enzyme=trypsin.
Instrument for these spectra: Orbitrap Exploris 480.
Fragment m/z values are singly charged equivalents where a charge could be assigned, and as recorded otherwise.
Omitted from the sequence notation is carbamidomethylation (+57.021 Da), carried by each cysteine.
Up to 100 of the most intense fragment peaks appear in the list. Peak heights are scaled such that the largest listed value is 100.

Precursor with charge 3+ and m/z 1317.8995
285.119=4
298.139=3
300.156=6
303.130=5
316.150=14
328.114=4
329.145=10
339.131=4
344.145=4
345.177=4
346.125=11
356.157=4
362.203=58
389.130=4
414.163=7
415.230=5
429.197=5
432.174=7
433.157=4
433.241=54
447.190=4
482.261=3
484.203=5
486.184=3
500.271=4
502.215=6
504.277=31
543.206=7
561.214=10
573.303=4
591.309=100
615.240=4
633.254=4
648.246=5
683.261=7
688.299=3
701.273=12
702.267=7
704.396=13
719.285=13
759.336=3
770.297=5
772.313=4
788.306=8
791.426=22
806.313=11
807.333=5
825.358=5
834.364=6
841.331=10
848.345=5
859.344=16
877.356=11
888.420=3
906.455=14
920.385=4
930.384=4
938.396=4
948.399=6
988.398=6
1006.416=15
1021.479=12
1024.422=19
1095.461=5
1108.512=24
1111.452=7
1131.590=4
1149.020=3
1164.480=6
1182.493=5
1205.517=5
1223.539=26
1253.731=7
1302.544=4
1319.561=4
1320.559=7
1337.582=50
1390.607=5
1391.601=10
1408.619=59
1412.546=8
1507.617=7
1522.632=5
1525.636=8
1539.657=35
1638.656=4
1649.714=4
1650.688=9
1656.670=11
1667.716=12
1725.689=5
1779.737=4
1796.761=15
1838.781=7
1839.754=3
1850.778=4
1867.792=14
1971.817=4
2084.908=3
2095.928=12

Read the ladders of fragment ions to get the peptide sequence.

The precursor's neutral mass is 3950.677 Da, given m/z 1317.8995 and charge 3+.

Reading the y ions from the C-terminus, with water plus a proton (19.018) as the start:
y 362.203: +343.185 = a stretch that the mass alone does not identify
y 433.241: +71.038 = A
y 504.277: +71.036 = A
y 591.309: +87.032 = S
y 704.396: +113.087 = L/I
y 791.426: +87.030 = S
y 906.455: +115.029 = D
y 1021.479: +115.024 = D
y 1108.512: +87.033 = S
y 1223.539: +115.027 = D
y 1337.582: +114.043 = N
y 1408.619: +71.037 = A
y 1539.657: +131.038 = M
y 1667.716: +128.059 = Q
y 1796.761: +129.045 = E
y 1867.792: +71.031 = A
MH+ exceeds the last y ion by 2083.89, corresponding to a stretch that the mass alone does not identify

b series, N-terminal residue first, counted from a proton (1.007):
b 303.130: +302.123 = a stretch that the mass alone does not identify
b 432.174: +129.044 = E
b 561.214: +129.040 = E
b 648.246: +87.032 = S
b 719.285: +71.039 = A
b 806.313: +87.028 = S
b 877.356: +71.043 = A
b 1024.422: +147.066 = F
b 1111.452: +87.030 = S
b 1182.493: +71.041 = A
b 1412.546: +230.053 = perhaps D + D
b 1525.636: +113.090 = L/I
b 1656.670: +131.034 = M
b 1971.817: +315.147 = a stretch that the mass alone does not identify
b 2084.908: +113.091 = L/I

Together the steps give (302.123 Da)EESASAFSA(230.053 Da)LM(315.147 Da)LAEQMANDSDDSLSAA(343.185 Da), with each open stretch written as its mass. L = Leu or Ile.

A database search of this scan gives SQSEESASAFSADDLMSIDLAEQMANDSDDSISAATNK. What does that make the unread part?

Gap 302.123 -> SQS (302.123)
Gap 230.053 -> DD (230.054)
Gap 315.147 -> SID (315.143)
Gap 343.185 -> TNK (343.186)
The peptide's calculated mass is 3950.679 Da.

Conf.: 99%
Matched peaks: b3-18 (285.119), internal SID-18 (298.139), internal DLA (300.156), b3 (303.130), internal SID (316.150), internal SEE-18 (328.114), internal AEQ (329.145), internal DDL (344.145), y3-17 (345.177), internal SEE (346.125), y3 (362.203), internal SADD (389.130), b4-18 (414.163), y4-18 (415.230), internal DLAE (429.197), b4 (432.174), internal SEES (433.157), y4 (433.241), internal DLMS (447.190), y5 (504.277), b5-18 (543.206), b5 (561.214), y6-18 (573.303), y6 (591.309), b6 (648.246), b7-18 (701.273), y7 (704.396), b7 (719.285), b8-18 (788.306), y8 (791.426), b8 (806.313), y16-18^2 (825.358), y16^2 (834.364), b9-18 (859.344), b9 (877.356), y9 (906.455), b10-18 (1006.416), y10 (1021.479), b10 (1024.422), y11 (1108.512), b11 (1111.452), b12-18 (1164.480), b12 (1182.493), y12 (1223.539), y13-18 (1319.561), y13-17 (1320.559), y13 (1337.582), y14-18 (1390.607), y14-17 (1391.601), y14 (1408.619), b14 (1412.546), b15-18 (1507.617), y15-17 (1522.632), b15 (1525.636), y15 (1539.657), b16-18 (1638.656), y16-18 (1649.714), y16-17 (1650.688), b16 (1656.670), y16 (1667.716), b17-18 (1725.689), y17-17 (1779.737), y17 (1796.761), b18-18 (1838.781), b18-17 (1839.754), y18-17 (1850.778), y18 (1867.792), b19 (1971.817), b20 (2084.908)